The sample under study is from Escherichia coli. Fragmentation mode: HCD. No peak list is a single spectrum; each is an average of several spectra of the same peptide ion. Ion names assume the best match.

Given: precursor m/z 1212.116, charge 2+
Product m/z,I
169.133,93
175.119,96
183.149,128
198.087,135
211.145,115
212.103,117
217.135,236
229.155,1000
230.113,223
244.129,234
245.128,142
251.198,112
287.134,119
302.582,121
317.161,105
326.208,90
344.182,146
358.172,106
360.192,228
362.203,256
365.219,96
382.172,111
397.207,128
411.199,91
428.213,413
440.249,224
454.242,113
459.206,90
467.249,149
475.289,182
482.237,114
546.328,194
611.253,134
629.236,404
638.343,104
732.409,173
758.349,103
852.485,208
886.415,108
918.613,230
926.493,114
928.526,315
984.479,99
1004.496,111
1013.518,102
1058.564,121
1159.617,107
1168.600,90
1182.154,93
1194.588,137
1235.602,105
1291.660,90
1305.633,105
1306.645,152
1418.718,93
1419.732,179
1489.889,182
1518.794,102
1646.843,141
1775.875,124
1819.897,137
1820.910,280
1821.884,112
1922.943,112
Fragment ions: y4 = 362.20 | y5 +I = 475.29 | y6 +A = 546.33 | y7 +W = 732.41 | y9 +PV = 928.53 | y12 +AYE = 1291.66 | b2 +TQ = 230.11 | b3 +G = 287.13 | b4 +A = 358.17 | b2-H2O = 212.10 | b5-H2O = 411.20 | b6-H2O = 482.24 | b8-H2O = 758.35 | b10-H2O = 886.42 | int. PVWA = 454.24
Best hit: TQGAAAFEGAVI[Oxidation]AYEPVWAIGTGK
How sure: good, 90%
Also possible: -
Modifications: oxidation on I12; Monoisotopic mass: 2422.2169 Da; Intensity explained: 22%; Bonds covered: 9 of 23; Protein match: Triosephosphate isomerase (tpiA, P0A858); Taxon: Escherichia coli; Stretches of unproven order: T1-Q2, A5-I12, A13-E15, P16-V17, G21-K24